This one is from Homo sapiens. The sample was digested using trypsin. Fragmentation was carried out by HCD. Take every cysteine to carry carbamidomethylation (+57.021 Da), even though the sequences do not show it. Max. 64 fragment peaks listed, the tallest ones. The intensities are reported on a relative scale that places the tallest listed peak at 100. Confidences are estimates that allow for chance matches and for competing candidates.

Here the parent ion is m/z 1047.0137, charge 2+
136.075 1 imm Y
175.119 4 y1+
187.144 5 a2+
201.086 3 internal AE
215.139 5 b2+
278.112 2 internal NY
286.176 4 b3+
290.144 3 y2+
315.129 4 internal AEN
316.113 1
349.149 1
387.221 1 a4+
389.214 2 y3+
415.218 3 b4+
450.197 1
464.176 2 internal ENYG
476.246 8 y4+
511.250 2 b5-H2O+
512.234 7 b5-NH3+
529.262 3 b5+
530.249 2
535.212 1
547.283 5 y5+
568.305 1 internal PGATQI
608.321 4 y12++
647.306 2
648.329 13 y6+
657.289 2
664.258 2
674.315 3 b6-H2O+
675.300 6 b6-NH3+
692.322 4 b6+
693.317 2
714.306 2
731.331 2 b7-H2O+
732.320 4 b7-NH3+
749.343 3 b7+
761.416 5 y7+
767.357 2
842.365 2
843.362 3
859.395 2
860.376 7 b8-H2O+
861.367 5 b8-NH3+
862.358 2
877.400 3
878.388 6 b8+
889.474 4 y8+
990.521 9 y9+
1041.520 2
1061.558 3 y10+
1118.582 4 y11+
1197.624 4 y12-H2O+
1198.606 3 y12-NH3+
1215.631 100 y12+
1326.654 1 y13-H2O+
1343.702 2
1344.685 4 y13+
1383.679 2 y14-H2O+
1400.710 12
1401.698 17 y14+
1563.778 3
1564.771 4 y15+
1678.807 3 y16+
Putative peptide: TLAENYGQ(deam)PGATQITASVDR
Conf.: probable
Mass error: +2.7 ppm
Share of listed intensity explained: 85%
Backbone bonds with an ion: 18 of 19
Protein match: Tetraspanin-11 (TSPAN11, A1L157)
Residues: 129-148
Taxon: Homo sapiens
Precursor neutral mass: 2092.013 Da
Order not fixed by the main ion series: T1-L2